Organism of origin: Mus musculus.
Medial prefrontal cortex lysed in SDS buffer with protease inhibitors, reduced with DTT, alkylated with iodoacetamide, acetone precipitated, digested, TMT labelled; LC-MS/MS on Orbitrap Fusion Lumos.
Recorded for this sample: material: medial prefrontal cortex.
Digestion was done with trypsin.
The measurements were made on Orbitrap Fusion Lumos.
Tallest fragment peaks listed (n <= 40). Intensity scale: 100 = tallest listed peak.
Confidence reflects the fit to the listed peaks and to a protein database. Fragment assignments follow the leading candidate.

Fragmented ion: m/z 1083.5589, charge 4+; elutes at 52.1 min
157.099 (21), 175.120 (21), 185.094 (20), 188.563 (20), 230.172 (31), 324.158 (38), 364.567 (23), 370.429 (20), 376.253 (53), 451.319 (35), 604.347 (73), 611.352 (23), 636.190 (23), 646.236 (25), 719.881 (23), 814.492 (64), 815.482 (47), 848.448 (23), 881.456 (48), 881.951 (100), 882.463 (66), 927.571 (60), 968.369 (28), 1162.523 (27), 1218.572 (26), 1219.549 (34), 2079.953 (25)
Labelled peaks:
- y1+, 451.319
- y2+, 611.352
- y10++, 719.881
- y13++, 881.456
- b1+, 376.253
- b3+, 604.347
- b6+, 927.571
- int. PPE, 324.158
- y13++ iso1, 881.951
Best match: [TMTpro]-APMPLLPSPPPPEPESSEDPISPPEPQDLSSSIC[Carbamidomethyl]K[TMTpro]
Est. probability: 60%